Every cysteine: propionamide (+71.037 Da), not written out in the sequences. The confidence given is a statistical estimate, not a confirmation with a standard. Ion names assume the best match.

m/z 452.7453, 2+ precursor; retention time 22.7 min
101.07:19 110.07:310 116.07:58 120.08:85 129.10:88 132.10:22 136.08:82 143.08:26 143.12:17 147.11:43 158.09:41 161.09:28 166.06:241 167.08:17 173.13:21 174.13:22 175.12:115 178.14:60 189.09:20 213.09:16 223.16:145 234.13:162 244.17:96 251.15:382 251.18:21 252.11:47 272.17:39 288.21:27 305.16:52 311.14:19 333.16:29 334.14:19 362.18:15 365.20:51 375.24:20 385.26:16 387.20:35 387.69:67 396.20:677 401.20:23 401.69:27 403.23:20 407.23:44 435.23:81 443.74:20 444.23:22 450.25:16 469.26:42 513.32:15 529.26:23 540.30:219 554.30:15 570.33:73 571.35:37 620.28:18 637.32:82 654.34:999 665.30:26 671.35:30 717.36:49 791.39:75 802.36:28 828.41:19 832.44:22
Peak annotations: y1 +R 175.12 | y3 +FF 469.26 | y4 +A 540.30 | y5 +N 654.34 | y6 +H 791.39 | y6²⁺ 396.20 | b2 +LH 251.15 | b3 +N 365.20 | y1-NH3 158.09 | y2-NH3 305.16 | y5-NH3 637.32 | y6-NH3²⁺ 387.69 | a2 223.16 | prec-H2O²⁺ 443.74 | prec-NH3²⁺ 444.23 | internal HN 252.11 | internal NAF 333.16 | imm(H) 110.07 | imm(F) 120.08
Rank 1: LHNAFFR
Match confidence: 98%
Mods: none
Chemical formula: C43H61N13O9
Calculated mass: 903.4715 Da
Matched intensity: 66%
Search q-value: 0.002
Protein match: Biotin carboxylase (SAMN02745219_01776, A0A1M6GLE0)
Measured neutral mass: 903.476 Da
Residues whose order the peaks leave open: none

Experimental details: Material from Desulfofundulus sp. TPOSR was analysed. The sample: strain: TPOSR (DSM 110707); genome: GCF_011393055.1; material: cells; treatment: lactate (20 mM) as electron donor; time: mid-exponential phase. Cleavage enzyme: trypsin. Which instrument and fragmentation? Orbitrap Exploris 480 and HCD.